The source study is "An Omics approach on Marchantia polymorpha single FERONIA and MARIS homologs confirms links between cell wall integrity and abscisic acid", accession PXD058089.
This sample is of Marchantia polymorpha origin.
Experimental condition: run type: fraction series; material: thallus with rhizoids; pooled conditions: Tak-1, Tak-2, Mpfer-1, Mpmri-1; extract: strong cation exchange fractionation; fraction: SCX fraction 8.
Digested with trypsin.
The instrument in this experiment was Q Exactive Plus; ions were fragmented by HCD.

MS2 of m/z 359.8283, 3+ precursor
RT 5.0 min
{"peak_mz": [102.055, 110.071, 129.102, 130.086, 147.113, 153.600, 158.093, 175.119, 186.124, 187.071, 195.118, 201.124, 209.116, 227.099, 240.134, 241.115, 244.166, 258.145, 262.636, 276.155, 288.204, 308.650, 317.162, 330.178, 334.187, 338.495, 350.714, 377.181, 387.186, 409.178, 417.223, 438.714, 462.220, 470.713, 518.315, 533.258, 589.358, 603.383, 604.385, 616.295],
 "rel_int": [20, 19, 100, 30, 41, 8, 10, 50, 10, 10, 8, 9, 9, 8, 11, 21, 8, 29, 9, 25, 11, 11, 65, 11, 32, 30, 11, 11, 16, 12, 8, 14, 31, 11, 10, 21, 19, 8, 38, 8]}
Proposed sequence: M(+15.99)LHM(+15.99)AGEEK (confidence 98%)
Modified residues: oxidation on M1 and oxidation on M4; Precursor mass error: +0.0 ppm; Matched intensity: 52%; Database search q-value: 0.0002; Protein match: UDP-glucose 4,6-dehydratase (AXG93_4666s1170, A0A176W4M3); Protein positions: 344-352; Residues the ladder does not order: M1-L2, H3-M4, G6-E7
Peak labels: y1 at 147.113 | y2 at 276.155 | y4 at 462.220 | y5 at 533.258 | y7^2+ at 409.178 | y1-18 at 129.102 | y1-17 at 130.086 | y2-18 at 258.145 | y3-18 at 387.186 | y6-64 at 616.295 | y7-64^2+ at 377.181 | b3-64 at 334.187 | precursor-64^3+ at 338.495 | imm. E at 102.055 | imm. H at 110.071